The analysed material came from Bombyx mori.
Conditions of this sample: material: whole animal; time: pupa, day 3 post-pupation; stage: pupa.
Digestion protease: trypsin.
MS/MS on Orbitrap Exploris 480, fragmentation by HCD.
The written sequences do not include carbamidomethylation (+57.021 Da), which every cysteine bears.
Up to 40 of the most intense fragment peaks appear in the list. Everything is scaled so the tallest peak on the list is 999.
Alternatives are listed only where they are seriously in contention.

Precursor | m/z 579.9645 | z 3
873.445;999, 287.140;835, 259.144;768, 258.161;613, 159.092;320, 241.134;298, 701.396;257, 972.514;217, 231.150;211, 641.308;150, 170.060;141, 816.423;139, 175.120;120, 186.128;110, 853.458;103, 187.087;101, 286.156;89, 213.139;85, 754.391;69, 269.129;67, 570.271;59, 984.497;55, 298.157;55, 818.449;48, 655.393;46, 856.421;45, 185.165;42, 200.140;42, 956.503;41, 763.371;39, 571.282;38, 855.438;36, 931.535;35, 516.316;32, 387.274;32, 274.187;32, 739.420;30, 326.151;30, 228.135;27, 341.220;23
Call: VLSRPDANMLATMYR, 90%
Theoretical neutral mass: 1736.8702 Da
Intensity explained: 11%
Backbone bonds with an ion: 7 of 14
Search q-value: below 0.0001
Protein match: Prohibitin (693108, Q2F5N1)
Protein's organism: Bombyx mori
Precursor neutral mass: 1736.872 Da
Stretches of unproven order: V1-L2, S3-A7, T12-Y14
Labelled peaks:
y1 175.120
a2 185.165
y4 570.271
y5 641.308
b7 739.420
y6 754.391
y13^2 763.371
b8 853.458
a9 956.503
b9 984.497